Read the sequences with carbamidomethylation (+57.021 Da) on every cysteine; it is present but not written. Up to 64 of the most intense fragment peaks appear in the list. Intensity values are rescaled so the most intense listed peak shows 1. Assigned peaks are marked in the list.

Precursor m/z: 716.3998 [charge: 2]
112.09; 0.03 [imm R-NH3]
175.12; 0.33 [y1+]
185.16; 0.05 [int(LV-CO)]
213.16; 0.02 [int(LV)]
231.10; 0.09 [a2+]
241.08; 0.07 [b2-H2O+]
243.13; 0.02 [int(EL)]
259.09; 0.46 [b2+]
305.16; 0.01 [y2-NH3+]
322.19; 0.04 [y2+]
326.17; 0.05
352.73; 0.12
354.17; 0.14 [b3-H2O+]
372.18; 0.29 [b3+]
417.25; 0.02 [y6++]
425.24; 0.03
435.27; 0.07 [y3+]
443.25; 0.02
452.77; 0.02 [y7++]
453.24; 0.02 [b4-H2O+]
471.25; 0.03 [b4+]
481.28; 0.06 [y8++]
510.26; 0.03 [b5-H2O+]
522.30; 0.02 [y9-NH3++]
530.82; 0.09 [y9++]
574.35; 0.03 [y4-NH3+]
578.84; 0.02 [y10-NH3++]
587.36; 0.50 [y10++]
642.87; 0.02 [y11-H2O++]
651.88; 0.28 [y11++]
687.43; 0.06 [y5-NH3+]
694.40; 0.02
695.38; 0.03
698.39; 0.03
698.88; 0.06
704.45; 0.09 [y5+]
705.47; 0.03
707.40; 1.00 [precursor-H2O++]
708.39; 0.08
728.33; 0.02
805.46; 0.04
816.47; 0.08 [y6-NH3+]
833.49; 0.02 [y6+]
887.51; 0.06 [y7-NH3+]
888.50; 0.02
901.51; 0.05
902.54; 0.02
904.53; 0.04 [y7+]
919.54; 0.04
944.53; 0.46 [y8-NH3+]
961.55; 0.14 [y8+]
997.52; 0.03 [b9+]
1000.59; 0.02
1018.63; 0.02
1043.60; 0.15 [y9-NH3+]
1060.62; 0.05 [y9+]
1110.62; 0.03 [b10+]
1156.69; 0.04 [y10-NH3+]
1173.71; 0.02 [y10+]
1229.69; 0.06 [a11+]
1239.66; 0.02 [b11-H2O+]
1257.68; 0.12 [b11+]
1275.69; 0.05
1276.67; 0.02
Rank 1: EELVGAELRLFR
Certainty: high, 99%
Elemental formula: C64H106N18O19; Theoretical neutral mass: 1430.7882 Da; Stretches of unproven order: L8-R9

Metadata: Recorded for this sample: run type: standard. The spectra were recorded with HCD fragmentation. No biological sample was used; the peptides were synthesised.